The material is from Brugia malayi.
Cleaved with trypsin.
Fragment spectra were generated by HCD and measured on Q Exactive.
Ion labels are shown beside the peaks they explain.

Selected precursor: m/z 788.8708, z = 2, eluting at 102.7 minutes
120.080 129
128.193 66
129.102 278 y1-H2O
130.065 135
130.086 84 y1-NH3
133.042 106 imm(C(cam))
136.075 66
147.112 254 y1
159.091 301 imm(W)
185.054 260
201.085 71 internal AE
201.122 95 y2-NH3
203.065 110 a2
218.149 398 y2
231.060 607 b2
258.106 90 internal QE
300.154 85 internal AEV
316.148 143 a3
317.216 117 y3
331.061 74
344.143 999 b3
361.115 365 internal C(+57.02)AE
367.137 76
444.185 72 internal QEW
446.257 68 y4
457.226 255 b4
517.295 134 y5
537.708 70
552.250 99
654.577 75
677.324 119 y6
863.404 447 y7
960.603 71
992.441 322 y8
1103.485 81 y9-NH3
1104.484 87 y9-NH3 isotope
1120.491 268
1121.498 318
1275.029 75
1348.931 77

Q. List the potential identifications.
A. DDLLQEWC(+57.02)AEVAK
Match confidence: 99%
Alternative assignments: none

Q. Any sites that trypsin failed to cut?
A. No missed sites.

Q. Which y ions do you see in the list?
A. y1, y2, y3, y4, y5, y6, y7 and y8.

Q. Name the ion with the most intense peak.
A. The signal at m/z 344.143 corresponds to b3, namely the first 3 residues (DDL), charge 1+.